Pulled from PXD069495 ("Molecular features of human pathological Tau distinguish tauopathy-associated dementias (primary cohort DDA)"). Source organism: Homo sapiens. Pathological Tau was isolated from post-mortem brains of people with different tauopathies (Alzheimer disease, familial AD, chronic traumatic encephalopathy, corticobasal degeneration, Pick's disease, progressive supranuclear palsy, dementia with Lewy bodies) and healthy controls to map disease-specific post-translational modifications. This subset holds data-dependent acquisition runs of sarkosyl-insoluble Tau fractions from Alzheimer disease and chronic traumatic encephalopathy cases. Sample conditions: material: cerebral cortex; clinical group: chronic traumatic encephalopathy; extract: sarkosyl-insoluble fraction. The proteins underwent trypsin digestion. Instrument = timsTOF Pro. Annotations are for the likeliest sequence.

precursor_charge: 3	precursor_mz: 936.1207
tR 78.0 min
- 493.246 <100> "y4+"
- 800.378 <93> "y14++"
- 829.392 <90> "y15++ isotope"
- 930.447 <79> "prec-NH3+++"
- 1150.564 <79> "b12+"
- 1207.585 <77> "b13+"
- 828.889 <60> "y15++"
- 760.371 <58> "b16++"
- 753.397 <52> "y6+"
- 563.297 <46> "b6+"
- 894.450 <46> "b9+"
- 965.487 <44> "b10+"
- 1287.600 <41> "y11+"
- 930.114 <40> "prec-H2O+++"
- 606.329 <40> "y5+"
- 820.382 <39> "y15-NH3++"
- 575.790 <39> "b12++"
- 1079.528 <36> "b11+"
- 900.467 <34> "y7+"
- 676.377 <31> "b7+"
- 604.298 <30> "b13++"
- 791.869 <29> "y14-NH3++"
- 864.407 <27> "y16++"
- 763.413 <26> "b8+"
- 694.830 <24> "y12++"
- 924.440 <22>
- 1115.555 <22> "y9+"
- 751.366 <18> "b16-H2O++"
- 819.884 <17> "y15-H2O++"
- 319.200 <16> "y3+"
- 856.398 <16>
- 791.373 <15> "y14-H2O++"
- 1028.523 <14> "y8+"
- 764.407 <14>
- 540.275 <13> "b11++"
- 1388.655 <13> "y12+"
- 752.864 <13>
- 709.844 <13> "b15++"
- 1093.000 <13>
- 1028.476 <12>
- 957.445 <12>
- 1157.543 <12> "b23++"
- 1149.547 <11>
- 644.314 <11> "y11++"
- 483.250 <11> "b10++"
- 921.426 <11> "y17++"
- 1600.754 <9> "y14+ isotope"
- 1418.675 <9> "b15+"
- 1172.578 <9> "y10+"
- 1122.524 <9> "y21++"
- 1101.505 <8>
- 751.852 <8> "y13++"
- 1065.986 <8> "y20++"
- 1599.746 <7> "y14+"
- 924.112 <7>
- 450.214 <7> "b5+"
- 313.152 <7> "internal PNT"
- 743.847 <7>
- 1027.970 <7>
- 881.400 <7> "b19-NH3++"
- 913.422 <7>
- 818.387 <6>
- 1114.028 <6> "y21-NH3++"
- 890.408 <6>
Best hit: HTGPGILSMANAGPNTN[Deamidated]GSQFFIC[Propionamide]TAK
Certainty: confident, 98%
Formula: C121H188N34O39S2 | Calculated monoisotopic mass: 2805.3214 Da | Explained intensity: 90% | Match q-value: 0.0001 | Taxon: Homo sapiens | Residues whose order the peaks leave open: H1-G5, T25-K27